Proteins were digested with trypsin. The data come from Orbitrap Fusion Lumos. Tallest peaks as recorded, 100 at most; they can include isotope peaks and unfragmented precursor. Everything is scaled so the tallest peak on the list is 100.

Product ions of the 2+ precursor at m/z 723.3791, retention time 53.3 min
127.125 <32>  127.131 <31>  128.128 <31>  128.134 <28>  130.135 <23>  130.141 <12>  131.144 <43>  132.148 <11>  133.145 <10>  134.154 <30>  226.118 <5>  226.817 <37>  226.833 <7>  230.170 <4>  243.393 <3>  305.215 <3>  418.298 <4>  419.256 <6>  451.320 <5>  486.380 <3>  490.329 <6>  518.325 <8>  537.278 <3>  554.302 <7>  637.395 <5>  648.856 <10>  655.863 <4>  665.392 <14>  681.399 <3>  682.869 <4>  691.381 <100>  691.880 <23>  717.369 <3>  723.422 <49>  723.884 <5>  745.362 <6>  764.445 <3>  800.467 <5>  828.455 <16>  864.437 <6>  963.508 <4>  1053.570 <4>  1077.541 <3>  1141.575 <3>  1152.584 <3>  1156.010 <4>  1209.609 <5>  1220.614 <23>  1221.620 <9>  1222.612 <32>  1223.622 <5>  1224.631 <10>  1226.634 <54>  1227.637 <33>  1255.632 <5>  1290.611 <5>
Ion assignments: 419.256 b1 +(tmtpro)-N; 518.325 b2 +V; 665.392 b3 +F; 828.455 b4 +Y; 1053.570 b6 +PQ; 554.302 y5-CH4SO; 717.369 y6-CH4SO; 864.437 y7-CH4SO; 963.508 y8-CH4SO; 490.329 a2; 637.395 a3; 691.381 precursor-CH4SO^2+; 305.215 tag ion; 127.125 tag reporter; 127.131 tag reporter; 128.128 tag reporter; 128.134 tag reporter; 130.135 tag reporter; 130.141 tag reporter; 131.144 tag reporter; 132.148 tag reporter; 133.145 tag reporter; 134.154 tag reporter; 691.880 precursor-CH4SO^2+ isotope
Proposed peptides: {"(tmtpro)-NVFYPQM(ox)AR": "90%"}
Molecular formula: C59[13C]7H101N15[15N]2O17S; Calculated monoisotopic mass: 1444.7458 Da; Precursor error: -1.5 ppm; Matched intensity: 56%; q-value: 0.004; Precursor neutral mass: 1444.744 Da